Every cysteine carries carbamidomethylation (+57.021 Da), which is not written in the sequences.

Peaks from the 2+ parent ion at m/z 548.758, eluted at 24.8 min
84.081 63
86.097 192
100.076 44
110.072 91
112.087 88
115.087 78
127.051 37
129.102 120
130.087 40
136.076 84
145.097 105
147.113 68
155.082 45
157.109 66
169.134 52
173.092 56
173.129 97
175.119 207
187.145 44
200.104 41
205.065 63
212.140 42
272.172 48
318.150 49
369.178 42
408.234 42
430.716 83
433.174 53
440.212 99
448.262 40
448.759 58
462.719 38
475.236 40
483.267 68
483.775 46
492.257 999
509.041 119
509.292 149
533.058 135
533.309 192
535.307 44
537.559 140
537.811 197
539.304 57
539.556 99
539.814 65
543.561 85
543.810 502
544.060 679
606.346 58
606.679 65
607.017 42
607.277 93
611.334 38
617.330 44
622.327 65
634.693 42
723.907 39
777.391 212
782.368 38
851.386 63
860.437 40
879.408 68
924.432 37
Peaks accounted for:
- 175.119: y(1)
- 492.257: y(4)
- 777.391: y(7)
- 924.432: y(8)
- 462.719: y(8)^2
- 173.092: b(2)
- 157.109: y(1)-H2O
- 475.236: y(4)-NH3
- 430.716: y(8)-CH4SO^2
- 155.082: b(2)-H2O
- 145.097: a(2)
- 318.150: internal M(+15.99)GL
- 433.174: internal M(+15.99)GLD
- 86.097: immonium L/I
- 112.087: immonium R-NH3
- 136.076: immonium Y
Peptide matches:
#1 ATM(+15.99)GLDPGYR - near certain
Elemental formula: C46H73N13O16S
Intensity explained: 34%
Bond coverage: 4 of 9
Organism: Frankia alni
Observed mass: 1095.501 Da

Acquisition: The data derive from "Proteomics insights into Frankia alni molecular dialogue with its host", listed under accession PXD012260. The analysed material came from Frankia alni ACN14a. Recorded for this sample: strain: ACN14a. The digestion used trypsin. Spectra were acquired on Q Exactive.